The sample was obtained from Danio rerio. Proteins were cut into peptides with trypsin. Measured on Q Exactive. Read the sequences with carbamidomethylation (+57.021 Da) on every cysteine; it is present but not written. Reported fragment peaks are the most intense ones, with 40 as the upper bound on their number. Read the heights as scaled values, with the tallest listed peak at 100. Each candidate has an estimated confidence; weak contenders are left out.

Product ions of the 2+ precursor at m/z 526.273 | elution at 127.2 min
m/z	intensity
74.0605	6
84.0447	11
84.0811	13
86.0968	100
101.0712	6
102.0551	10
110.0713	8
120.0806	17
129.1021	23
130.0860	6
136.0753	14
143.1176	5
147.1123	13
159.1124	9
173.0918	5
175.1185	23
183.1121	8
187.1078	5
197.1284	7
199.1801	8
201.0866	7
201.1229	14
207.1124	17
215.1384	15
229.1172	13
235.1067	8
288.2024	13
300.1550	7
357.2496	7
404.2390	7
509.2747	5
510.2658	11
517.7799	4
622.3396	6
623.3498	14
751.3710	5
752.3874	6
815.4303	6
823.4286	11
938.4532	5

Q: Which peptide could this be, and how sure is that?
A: LDAEIATYR, probability 0.99

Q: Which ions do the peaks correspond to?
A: Imm-T (74.0605); Imm-E-H2O (84.0447); Imm-L/I (86.0968); Imm-E (102.0551); Imm-Y (136.0753); int AT (173.0918); y1 (175.1185); int AE (201.0866); a2 (201.1229); b2 (229.1172); b3 (300.1550); y4 (510.2658); y5 (623.3498); y6 (752.3874); y7 (823.4286); y8 (938.4532)